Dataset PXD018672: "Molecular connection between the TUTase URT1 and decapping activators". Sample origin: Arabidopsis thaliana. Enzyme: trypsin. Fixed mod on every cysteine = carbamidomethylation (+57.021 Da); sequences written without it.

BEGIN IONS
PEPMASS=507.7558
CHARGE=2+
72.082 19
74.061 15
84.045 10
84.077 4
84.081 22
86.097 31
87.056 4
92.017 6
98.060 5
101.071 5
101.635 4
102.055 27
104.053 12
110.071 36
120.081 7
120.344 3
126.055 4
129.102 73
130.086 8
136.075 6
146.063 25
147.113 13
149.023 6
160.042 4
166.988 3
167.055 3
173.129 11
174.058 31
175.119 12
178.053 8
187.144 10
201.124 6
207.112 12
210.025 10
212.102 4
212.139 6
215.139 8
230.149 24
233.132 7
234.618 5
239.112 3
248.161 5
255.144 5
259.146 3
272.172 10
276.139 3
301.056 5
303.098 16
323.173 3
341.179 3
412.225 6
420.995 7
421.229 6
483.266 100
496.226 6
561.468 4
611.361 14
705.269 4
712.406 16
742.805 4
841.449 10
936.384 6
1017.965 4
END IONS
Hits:
  [+42.0106]-METKPNPR (0.99)
Mods: acetylation on the N-terminus | Formula: C42H71N13O14S | Share of listed intensity explained: 45% | Bond coverage: 6 of 7 | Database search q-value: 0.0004 | Neutral mass: 1013.497 Da
Annotated peaks: 175.119 = y1+ +R, 272.172 = y2+ +P, 483.266 = y4+ +PN, 611.361 = y5+ +K, 712.406 = y6+ +T, 841.449 = y7+ +E, 421.229 = y7++, 174.058 = b1+ +[+42.0106]-M, 303.098 = b2+ +E, 255.144 = y2-NH3+, 412.225 = y7-H2O++, 146.063 = a1+, 74.061 = imm(T), 84.045 = imm(E-H2O), 84.081 = imm(K-NH3), 87.056 = imm(N), 102.055 = imm(E), 104.053 = imm(M)